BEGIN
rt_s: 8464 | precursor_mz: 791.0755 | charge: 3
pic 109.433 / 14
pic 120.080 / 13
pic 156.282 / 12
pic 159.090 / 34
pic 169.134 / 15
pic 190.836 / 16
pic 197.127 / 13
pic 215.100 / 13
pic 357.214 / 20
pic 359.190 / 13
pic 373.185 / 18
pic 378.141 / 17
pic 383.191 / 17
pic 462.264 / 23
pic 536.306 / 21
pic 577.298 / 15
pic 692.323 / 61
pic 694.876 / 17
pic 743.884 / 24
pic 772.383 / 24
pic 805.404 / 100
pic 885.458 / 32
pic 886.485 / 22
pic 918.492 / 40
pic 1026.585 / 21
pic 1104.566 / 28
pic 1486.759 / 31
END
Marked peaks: y(4) = 462.264; y(5) = 577.298; y(6) = 692.323; y(7) = 805.404; y(8) = 918.492; y(9) = 1104.566; y(13) = 1486.759; y(13)^2 = 743.884; b(4) = 359.190; b(8) = 772.383; b(9) = 885.458; internal PGID = 383.191; Imm-W = 159.090
Call: SAVTGENLLPGIDWLLDDISSR
Match probability: 90%
Chemical formula: C104H167N27O36
Monoisotopic mass: 2370.2067 Da
Precursor error: -0.9 ppm
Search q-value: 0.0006
Source protein: ADP-ribosylation factor-like protein 2 (ARL2, P36404)
Location: 158-179
Neutral mass: 2370.205 Da
Peptide ends: one end was not made by the enzyme

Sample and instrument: The sample was sourced from Homo sapiens. Sample conditions: strain: HEK293T; material: cells; genotype: overexpression of FLAG-tagged LARS; extract: anti-FLAG affinity purification, in-gel digest of LARS band. The protease used was trypsin. MS instrument: Orbitrap Eclipse.